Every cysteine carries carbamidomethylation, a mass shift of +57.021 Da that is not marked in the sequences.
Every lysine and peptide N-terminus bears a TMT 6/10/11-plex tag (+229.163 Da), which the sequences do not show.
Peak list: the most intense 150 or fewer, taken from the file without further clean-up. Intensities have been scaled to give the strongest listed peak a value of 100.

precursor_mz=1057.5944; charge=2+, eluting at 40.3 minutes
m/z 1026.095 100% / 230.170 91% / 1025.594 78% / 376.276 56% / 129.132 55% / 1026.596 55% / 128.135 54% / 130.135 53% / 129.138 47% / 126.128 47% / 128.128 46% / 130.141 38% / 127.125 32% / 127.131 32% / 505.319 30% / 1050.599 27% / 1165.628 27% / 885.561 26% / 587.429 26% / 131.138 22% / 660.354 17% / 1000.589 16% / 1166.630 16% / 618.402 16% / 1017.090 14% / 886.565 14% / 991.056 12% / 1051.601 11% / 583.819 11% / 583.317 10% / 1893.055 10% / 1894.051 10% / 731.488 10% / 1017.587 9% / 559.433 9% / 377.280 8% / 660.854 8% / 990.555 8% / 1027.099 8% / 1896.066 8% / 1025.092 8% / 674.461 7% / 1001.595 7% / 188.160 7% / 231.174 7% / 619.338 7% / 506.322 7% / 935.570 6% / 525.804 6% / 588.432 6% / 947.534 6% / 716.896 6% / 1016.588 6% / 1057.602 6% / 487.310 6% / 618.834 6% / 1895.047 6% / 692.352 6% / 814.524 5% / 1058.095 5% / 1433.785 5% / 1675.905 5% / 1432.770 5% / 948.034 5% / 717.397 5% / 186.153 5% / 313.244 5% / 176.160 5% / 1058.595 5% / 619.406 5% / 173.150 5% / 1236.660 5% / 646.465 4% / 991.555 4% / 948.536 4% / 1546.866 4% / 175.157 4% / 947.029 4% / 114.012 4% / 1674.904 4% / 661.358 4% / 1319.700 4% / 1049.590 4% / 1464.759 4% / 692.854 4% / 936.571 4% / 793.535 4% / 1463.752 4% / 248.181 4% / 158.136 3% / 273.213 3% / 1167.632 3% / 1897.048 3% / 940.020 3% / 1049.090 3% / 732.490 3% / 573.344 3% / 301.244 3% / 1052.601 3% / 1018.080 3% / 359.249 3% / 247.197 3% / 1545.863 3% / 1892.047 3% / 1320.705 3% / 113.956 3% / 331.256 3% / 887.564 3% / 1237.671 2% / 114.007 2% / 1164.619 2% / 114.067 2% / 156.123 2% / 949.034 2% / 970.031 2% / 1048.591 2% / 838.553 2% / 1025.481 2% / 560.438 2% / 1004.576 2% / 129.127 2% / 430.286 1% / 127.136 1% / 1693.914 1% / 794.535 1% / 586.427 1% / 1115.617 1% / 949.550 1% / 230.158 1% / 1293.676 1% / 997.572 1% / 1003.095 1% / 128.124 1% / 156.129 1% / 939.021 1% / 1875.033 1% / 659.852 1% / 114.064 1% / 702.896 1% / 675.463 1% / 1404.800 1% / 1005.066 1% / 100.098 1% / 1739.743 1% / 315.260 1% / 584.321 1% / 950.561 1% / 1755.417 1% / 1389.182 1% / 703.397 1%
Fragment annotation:
376.276 y1
505.319 y2
618.402 y3
731.488 y4
587.429 b1
674.461 b2
935.570 b4
1050.599 b5
1165.628 b6
583.317 b6++
1236.660 b7
618.834 b7++
692.352 b8++
359.249 y1-NH3
487.310 y2-H2O
814.524 y5-CH4SO
885.561 y6-CH4SO
1000.589 y7-CH4SO
1115.617 y8-CH4SO
1463.752 y11-CH4SO
1319.700 b8-CH4SO
1545.863 b10-CH4SO
1674.904 b11-CH4SO
559.433 a1
646.465 a2
793.535 a3
1025.594 precursor-CH4SO++
1048.591 precursor-H2O++
230.170 cleaved tag
126.128 tag reporter
127.125 tag reporter
127.131 tag reporter
127.136 tag reporter
128.124 tag reporter
128.128 tag reporter
128.135 tag reporter
129.127 tag reporter
129.132 tag reporter
129.138 tag reporter
130.135 tag reporter
130.141 tag reporter
131.138 tag reporter
231.174 cleaved tag M+1
377.280 y1 M+1
506.322 y2 M+1
560.438 a1 M+1
583.819 b6++ M+1
584.321 b6++ M+2
588.432 b1 M+1
619.338 b7++ M+1
619.406 y3 M+1
675.463 b2 M+1
692.854 b8++ M+1
732.490 y4 M+1
794.535 a3 M+1
886.565 y6-CH4SO M+1
887.564 y6-CH4SO M+2
936.571 b4 M+1
1001.595 y7-CH4SO M+1
1026.095 precursor-CH4SO++ M+1
1026.596 precursor-CH4SO++ M+2
1027.099 precursor-CH4SO++ M+3
1049.090 precursor-H2O++ M+1
1049.590 precursor-H2O++ M+2
1051.601 b5 M+1
1052.601 b5 M+2
1166.630 b6 M+1
1167.632 b6 M+2
1237.671 b7 M+1
1320.705 b8-CH4SO M+1
1464.759 y11-CH4SO M+1
1546.866 b10-CH4SO M+1
1675.905 b11-CH4SO M+1
First choice: KSFNDDAM[+15.9949]LIEK
ID confidence: 0.99
Modified residues: oxidation on M8
Elemental formula: C85[13C]12H159N18[15N]3O28S
Explained intensity: 80%
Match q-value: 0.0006
Organism: Mus musculus
Residues the ladder does not order: F3-N4

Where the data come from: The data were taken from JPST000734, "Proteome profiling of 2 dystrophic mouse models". Derived from Mus musculus. The sample: strain: C57BL/6 background; material: tibialis anterior muscle; health: mixed: healthy and Duchenne muscular dystrophy models; time: 16 weeks of age; multiplexed genotypes: wild type, mdx, mdx52 (3 mice each); fraction: IEF fraction 60. Proteolysis was carried out with trypsin. Data were collected with HCD fragmentation on Q Exactive.